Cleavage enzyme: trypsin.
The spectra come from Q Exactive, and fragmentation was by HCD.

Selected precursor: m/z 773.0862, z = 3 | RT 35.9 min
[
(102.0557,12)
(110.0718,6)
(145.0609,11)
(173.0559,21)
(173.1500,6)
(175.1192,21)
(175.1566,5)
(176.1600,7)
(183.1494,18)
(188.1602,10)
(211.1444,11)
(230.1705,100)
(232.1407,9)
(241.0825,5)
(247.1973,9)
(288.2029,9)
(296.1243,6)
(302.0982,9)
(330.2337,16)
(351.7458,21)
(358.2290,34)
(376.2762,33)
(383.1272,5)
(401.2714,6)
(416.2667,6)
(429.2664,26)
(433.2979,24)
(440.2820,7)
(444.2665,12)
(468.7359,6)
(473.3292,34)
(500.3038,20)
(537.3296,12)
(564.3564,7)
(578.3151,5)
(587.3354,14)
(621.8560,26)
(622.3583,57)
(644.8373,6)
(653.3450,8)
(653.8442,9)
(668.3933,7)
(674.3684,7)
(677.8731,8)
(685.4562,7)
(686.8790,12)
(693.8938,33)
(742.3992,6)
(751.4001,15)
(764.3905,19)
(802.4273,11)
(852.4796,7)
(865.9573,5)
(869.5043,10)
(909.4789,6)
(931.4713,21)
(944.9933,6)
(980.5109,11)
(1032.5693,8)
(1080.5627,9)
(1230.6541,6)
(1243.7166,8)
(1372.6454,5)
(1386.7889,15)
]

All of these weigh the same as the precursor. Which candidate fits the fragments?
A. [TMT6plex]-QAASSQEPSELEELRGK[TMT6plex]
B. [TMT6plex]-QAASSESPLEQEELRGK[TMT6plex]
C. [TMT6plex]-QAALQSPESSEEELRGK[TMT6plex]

Chosen: A ([TMT6plex]-QAASSQEPSELEELRGK[TMT6plex]).

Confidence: near certain
Fragment assignments: y(1) 376.2762, y(2) 433.2979, y(4)^2+ 351.7458, y(5)^2+ 416.2667, y(7)^2+ 537.3296, y(10) 1386.7889, y(10)^2+ 693.8938, y(13)^2+ 865.9573, y(14)^2+ 909.4789, y(15)^2+ 944.9933, y(16)^2+ 980.5109, b(1) 358.2290, b(2) 429.2664, b(3) 500.3038, b(4) 587.3354, b(5) 674.3684, b(6) 802.4273, b(7) 931.4713, y(4)-NH3 685.4562, a(1) 330.2337, a(2) 401.2714, E immonium 102.0557, whole tag 230.1705